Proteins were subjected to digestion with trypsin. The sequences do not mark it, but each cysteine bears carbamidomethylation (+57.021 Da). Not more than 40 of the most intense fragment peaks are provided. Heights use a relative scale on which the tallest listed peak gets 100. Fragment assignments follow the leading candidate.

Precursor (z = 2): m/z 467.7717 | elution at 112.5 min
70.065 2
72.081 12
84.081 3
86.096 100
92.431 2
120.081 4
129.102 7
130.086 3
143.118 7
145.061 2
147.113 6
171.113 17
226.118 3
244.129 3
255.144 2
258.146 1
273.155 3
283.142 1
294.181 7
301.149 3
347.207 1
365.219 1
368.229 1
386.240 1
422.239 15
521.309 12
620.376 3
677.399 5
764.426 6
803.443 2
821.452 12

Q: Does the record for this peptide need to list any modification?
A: The answer is no.

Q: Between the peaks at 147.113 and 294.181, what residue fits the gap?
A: Here the gap is 147.068, a match for phenylalanine (F) with its residue mass of 147.068.

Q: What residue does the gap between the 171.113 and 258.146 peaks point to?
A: The step is 87.033; serine (S) has residue mass 87.032 and matches it.

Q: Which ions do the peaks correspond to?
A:
mz,ion
147.11,y1
294.18,y2
365.22,y3
422.24,y4
521.31,y5
620.38,y6
677.40,y7
764.43,y8
821.45,y9
171.11,b2
258.15,b3
129.10,y1-H2O
130.09,y1-NH3
347.21,y3-H2O
803.44,y9-H2O
143.12,a2
145.06,internal-GS
226.12,internal-SGV-H2O
244.13,internal-SGV
301.15,internal-GSGV
72.08,imm(V)
84.08,imm(K-NH3)
86.10,imm(L/I)
120.08,imm(F)

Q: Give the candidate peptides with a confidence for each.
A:
  LGSGVVGAFK | very high, 99%